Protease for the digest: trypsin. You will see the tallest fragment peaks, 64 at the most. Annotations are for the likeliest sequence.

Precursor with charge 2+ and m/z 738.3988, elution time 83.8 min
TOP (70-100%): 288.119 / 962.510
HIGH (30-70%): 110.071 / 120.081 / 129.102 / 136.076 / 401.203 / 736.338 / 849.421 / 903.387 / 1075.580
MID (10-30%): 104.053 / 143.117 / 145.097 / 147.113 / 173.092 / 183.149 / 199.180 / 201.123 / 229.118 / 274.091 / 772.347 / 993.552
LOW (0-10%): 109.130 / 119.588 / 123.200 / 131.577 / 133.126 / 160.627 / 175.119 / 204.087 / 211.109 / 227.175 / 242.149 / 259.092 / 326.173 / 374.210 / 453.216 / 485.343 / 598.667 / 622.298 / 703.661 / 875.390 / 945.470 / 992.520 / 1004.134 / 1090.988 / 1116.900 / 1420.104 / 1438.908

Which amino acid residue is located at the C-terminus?
The residue is arginine (R).

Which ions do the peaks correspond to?
175.119 y1 +R, 622.298 y5, 736.338 y6 +N, 849.421 y7 +I, 962.510 y8 +L, 173.092 b2 +TA, 288.119 b3 +D, 401.203 b4 +L, 145.097 a2, 199.180 internal-LI-CO, 201.123 internal-DL-CO, 227.175 internal-LI, 229.118 internal-DL

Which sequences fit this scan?
TADLILINTC[Carbamidomethyl]SVR (prob. 0.99)

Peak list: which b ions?
b2, b3 and b4.

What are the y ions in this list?
y1, y5, y6, y7 and y8.

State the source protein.
tRNA-2-methylthio-N(6)-dimethylallyladenosine synthase (miaB, P56131, Helicobacter pylori), residues 37 to 49.

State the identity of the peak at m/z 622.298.
The ion observed at m/z 622.298 is y5. It represents the last 5 residues (TCSVR), charge 1+.